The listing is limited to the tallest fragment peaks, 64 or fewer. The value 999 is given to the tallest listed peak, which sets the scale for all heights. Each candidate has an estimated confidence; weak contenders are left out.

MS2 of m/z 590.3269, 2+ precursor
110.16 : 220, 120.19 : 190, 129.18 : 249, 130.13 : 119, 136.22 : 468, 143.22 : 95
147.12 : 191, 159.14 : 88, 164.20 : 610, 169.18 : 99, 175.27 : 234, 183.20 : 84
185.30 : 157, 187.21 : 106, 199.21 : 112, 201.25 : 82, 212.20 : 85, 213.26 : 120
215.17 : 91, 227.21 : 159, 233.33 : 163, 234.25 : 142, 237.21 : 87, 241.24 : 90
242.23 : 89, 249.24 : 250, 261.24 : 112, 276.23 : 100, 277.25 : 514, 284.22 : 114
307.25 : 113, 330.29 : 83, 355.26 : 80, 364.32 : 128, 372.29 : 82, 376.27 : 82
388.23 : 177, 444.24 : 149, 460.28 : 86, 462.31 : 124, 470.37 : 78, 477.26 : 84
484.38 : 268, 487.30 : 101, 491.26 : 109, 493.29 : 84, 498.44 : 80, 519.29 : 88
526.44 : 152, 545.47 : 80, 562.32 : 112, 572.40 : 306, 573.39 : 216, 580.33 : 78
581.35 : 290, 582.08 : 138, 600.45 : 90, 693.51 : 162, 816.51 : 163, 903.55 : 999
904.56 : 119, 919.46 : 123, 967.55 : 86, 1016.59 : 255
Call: (+26.02)-HLSSEIIQAR 0.85
Mods: an acetaldehyde adduct on the N-terminus; Theoretical neutral mass: 1178.6408 Da; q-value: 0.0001; Observed mass: 1178.639 Da; Order taken from the database: S4-E5, I7-A9
Matched peaks: 175.27 y1, 487.30 y4, 600.45 y5, 816.51 y7, 903.55 y8, 1016.59 y9, 164.20 b1, 277.25 b2, 364.32 b3, 580.33 b5, 693.51 b6, 470.37 y4-NH3, 562.32 b5-H2O, 136.22 a1, 249.24 a2, 581.35 precursor-H2O++, 110.16 imm. H, 904.56 y8 13C

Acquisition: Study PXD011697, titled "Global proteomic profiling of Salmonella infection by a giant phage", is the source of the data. Derived from Salmonella phage SPN3US. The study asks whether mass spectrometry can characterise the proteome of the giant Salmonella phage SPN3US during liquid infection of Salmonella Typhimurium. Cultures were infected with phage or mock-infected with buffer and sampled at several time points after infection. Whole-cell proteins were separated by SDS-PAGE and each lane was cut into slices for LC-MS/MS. The sample: material: cells; medium: M9CA medium with glucose. The digest was prepared with trypsin. Instrument | Orbitrap Fusion Lumos. Expect fragment mass errors of up to 0.5 m/z.